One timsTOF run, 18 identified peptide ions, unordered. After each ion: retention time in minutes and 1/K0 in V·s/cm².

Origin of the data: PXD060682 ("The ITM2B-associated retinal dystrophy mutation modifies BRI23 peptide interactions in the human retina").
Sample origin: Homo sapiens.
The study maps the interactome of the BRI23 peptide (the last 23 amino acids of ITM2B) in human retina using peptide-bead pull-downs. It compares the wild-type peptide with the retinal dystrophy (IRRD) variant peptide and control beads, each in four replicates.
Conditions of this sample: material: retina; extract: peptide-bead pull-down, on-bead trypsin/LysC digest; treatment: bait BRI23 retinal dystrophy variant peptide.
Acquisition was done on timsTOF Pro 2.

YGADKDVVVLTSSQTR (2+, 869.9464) RT 18.9 min; 1/K0 = 1.091
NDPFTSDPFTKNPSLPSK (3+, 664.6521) RT 29.3 min; 1/K0 = 0.865
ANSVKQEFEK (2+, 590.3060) RT 8.4 min; 1/K0 = 0.922
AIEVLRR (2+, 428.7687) RT 12.0 min; 1/K0 = 0.787
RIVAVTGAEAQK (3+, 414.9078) RT 9.6 min; 1/K0 = 0.756
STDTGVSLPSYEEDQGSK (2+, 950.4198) RT 20.4 min; 1/K0 = 1.121
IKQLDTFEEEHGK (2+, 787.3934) RT 14.1 min; 1/K0 = 1.037
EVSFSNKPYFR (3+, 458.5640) RT 20.9 min; 1/K0 = 0.789
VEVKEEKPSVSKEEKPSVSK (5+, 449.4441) RT 7.6 min; 1/K0 = 0.808
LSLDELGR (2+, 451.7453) RT 25.7 min; 1/K0 = 0.803
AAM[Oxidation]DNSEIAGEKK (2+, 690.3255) RT 8.2 min; 1/K0 = 0.969
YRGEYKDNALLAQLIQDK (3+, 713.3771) RT 33.6 min; 1/K0 = 0.912
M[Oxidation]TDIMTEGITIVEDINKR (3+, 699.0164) RT 42.3 min; 1/K0 = 0.979
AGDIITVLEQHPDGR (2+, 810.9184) RT 32.1 min; 1/K0 = 1.093
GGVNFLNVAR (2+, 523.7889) RT 29.3 min; 1/K0 = 0.834
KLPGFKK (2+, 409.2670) RT 8.3 min; 1/K0 = 0.750
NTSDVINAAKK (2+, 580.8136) RT 8.9 min; 1/K0 = 0.922
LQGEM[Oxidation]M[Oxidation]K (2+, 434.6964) RT 9.6 min; 1/K0 = 0.757